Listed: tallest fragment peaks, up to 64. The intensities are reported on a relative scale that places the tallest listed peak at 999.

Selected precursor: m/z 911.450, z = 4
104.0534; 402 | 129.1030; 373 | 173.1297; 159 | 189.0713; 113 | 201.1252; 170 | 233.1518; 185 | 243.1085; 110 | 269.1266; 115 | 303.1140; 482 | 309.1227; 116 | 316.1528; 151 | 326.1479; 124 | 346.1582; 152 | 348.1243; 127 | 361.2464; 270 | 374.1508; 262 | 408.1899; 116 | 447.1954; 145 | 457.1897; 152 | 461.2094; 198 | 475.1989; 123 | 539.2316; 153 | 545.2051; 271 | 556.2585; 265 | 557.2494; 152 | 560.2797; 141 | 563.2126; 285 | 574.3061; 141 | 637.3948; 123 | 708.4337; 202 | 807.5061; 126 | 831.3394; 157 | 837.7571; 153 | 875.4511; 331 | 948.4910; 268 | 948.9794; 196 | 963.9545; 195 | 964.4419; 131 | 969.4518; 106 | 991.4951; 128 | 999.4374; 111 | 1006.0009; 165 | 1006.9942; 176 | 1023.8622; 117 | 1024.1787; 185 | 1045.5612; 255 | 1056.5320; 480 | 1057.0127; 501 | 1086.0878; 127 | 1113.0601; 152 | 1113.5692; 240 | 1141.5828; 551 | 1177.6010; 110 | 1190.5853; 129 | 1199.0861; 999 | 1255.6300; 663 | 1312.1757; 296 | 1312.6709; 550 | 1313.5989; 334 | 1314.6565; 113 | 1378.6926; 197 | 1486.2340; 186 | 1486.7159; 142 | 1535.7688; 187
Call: MGNATVVDTMIIDGLTDAFHNIHMGLTAENIAEK
Conf.: 0.90
Molecular formula: C156H252N42O52S3; Theoretical neutral mass: 3641.7528 Da; Bonds covered: 15 of 33; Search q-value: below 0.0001; From protein: Acetyl-CoA acetyltransferase (DEACI_1120, A0A8S0XVR6); Species: Acididesulfobacillus acetoxydans
Peaks accounted for:
- 875.4511: y8
- 1045.5612: y10
- 948.4910: y17(2+)
- 1006.0009: y18(2+)
- 1056.5320: y19(2+)
- 1113.0601: y20(2+)
- 1141.5828: y21(2+)
- 1199.0861: y22(2+)
- 1255.6300: y23(2+)
- 1312.1757: y24(2+)
- 1023.8622: y28(3+)
- 189.0713: b2
- 303.1140: b3
- 374.1508: b4
- 475.1989: b5
- 129.1030: y1-H2O
- 1190.5853: y22-NH3(2+)
- 457.1897: b5-H2O
- 556.2585: b6-H2O
- 557.2494: b6-NH3
- 346.1582: a4
- 173.1297: int. TV-CO
- 201.1252: int. TV
- 243.1085: int. GNA
- 316.1528: int. VDT
- 348.1243: int. DTM
- 447.1954: int. VDTM
- 461.2094: int. DTMI
- 104.0534: imm. M
- 1113.5692: y20(2+) M+1
- 1312.6709: y24(2+) M+1
Probable second peptide in the scan: TGDASMPGNPALNSSDLANLVAYLKTL (3+), giving y2 233.1518, y3 361.2464, y5 637.3948, y6 708.4337, y7 807.5061, b9 831.3394

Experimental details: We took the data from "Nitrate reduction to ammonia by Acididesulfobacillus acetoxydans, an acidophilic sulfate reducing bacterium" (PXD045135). Biological source: Acididesulfobacillus acetoxydans. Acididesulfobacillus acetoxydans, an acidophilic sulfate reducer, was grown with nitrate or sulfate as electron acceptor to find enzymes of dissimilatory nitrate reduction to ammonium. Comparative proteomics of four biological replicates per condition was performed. Experimental condition: strain: DSM 29876; material: cells; medium: anoxic basal medium with glycerol and yeast extract; time: mid-exponential phase; treatment: nitrate as electron acceptor (20 mM nitrate). Proteolytic enzyme: trypsin. Which instrument and fragmentation? Orbitrap Exploris 480 and HCD.